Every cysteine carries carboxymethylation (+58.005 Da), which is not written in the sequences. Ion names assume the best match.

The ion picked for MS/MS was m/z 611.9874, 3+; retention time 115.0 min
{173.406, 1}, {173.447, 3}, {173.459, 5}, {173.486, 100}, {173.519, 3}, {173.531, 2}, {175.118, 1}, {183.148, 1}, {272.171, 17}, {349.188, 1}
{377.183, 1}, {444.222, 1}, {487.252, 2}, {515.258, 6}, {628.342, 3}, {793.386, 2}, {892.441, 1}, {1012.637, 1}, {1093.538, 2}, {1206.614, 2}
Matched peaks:
175.12  y1 +R
272.17  y2 +P
444.22  y4 +GD
515.26  y5 +A
628.34  y6 +I
377.18  b4
1093.54  b11
1206.61  b12 +L
349.19  a4
Top candidate: VGGYVLGEFGNLIAGDPR
Conf.: probable, 90%
Chemical formula: C83H128N22O25 | Monoisotopic mass: 1832.9421 Da | Precursor mass error: -0.9 ppm | Bonds covered: 7 of 17 | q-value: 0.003 | Measured neutral mass: 1832.940 Da | Order taken from the database: V1-Y4, V5-N11, G15-D16

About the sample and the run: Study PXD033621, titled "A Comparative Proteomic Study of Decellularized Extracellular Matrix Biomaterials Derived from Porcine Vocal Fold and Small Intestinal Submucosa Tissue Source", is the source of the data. Sample source (organism): Sus scrofa. Recorded for this sample: material: small intestinal submucosa; treatment: decellularized (commercial). Enzyme: trypsin. Instrument for these spectra: Orbitrap Fusion.